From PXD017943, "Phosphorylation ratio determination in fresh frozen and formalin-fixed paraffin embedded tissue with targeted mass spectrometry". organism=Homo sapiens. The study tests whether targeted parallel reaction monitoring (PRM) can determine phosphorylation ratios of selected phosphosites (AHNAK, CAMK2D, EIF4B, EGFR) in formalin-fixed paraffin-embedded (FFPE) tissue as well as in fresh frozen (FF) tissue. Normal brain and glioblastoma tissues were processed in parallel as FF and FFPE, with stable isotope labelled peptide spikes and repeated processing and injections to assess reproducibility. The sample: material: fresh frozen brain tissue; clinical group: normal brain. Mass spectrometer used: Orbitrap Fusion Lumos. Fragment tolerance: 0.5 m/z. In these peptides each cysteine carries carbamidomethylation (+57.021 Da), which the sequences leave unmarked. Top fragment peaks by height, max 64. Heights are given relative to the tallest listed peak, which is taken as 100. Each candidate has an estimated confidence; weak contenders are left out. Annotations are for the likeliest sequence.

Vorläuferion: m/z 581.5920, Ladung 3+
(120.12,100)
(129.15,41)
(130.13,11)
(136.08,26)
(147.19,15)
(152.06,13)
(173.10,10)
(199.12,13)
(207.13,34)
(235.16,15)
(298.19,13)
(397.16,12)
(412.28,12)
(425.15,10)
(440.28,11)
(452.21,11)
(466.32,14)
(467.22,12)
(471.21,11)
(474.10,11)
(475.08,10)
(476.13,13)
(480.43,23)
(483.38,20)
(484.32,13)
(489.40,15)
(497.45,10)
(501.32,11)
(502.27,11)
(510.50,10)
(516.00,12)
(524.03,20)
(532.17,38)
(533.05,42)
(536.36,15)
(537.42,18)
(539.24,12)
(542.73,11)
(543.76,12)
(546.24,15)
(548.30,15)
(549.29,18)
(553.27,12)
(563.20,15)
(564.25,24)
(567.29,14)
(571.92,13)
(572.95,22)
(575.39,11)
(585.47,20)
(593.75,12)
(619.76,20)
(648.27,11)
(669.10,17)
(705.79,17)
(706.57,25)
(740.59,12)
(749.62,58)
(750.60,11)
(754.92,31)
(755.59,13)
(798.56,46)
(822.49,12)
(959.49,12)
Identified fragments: 147.19 y1, 648.27 y6, 822.49 y8, 959.49 y9, 480.43 y9^2, 585.47 y11^2, 754.92 y14^2, 798.56 y15^2, 235.16 b2, 548.30 b10^2, 129.15 y1-18, 476.13 b5-98, 207.13 a2, 669.10 y12^2 or b13-18^2, 749.62 y15-98^2 or b15-98^2, 549.29 p-98^3, 120.12 Imm-F
ID: FSGDS(+79.97)PIHSSASTLEK (confidence 99%)
Protein: Ubiquitin carboxyl-terminal hydrolase 31 (USP31, Q70CQ4); Protein positions: 883-898; Measured neutral mass: 1741.754 Da; Stretches of unproven order: G3-S5, P6-I7, A11-E15